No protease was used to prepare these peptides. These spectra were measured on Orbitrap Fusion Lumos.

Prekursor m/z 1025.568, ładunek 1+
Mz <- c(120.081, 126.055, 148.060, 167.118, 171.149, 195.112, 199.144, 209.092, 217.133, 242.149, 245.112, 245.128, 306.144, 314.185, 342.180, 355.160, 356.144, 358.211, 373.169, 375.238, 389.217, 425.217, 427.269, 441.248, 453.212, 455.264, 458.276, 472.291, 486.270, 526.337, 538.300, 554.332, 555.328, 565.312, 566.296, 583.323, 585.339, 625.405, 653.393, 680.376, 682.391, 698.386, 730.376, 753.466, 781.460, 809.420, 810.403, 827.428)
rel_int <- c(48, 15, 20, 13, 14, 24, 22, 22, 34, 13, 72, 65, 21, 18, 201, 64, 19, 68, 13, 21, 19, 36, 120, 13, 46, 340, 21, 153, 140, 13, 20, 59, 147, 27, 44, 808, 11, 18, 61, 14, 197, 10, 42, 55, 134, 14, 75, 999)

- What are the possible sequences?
  VVPPFLQPE
Match probability: 99%
Close rivals: none close

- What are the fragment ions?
  120.081 -> Imm-F; 148.060 -> y1; 171.149 -> a2; 199.144 -> b2; 245.112 -> y2; 342.180 -> internal PPF; 355.160 -> y3-H2O; 358.211 -> internal PFL; 373.169 -> y3; 375.238 -> b4-H2O; 389.217 -> internal FLQ; 441.248 -> internal VPPF; 455.264 -> internal PPFL; 486.270 -> internal PFLQ; 583.323 -> internal PPFLQ; 680.376 -> internal PPFLQP; 730.376 -> y6; 753.466 -> a7; 781.460 -> b7; 809.420 -> y7-H2O; 810.403 -> y7-NH3; 827.428 -> y7